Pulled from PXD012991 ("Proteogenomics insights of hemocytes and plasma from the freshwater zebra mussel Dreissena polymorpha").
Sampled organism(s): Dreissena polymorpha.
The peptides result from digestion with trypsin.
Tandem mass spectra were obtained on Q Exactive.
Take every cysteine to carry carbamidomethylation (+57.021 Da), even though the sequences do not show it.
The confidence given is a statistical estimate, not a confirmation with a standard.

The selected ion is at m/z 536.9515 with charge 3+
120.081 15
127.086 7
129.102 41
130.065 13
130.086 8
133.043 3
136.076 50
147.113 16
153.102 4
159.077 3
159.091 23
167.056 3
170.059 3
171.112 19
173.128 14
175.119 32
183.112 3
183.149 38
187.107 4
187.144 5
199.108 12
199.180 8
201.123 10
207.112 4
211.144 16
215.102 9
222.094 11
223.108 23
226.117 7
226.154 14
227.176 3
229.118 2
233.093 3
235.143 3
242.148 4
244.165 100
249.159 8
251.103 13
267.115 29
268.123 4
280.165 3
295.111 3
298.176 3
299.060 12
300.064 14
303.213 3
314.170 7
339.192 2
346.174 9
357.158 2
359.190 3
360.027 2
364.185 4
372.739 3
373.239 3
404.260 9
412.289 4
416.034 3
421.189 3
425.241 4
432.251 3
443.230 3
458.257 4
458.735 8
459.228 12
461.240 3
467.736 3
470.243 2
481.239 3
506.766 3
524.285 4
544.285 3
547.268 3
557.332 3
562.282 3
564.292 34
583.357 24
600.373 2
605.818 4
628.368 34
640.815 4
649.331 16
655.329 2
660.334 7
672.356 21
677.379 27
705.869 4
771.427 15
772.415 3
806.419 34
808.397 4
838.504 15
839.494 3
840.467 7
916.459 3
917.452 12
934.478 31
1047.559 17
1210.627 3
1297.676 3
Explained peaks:
- 133.043: imm(C(cam))
- 136.076: imm(Y)
- 171.112: a2
- 175.119: y1
- 199.108: b2
- 280.165: PIS-H2O internal
- 298.176: PIS internal
- 303.213: y2
- 339.192: y5++
- 346.174: ISY-H2O internal
- 364.185: ISY internal
- 404.260: y3
- 458.735: y7-H2O++
- 459.228: y7-NH3++
- 461.240: PISY internal
- 467.736: y7++
- 524.285: y8++
- 544.285: b5-H2O
- 547.268: y4-NH3
- 562.282: b5
- 564.292: y4
- 605.818: y9++
- 640.815: y10-NH3++
- 649.331: y10++
- 677.379: y5
- 705.869: y11++
- 806.419: y6
- 916.459: y7-H2O
- 917.452: y7-NH3
- 934.478: y7
- 1047.559: y8
- 1210.627: y9
- 1297.676: y10
Proposed sequence: TPISYLQELCTKR
Chance of being right: 99%
Modifications: only the fixed ones; Calculated mass: 1607.8341 Da; Cleavages seen: 11 of 12; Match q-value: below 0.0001; Source protein: DRBM domain-containing protein (DPMN_064715, A0A9D4CCQ2)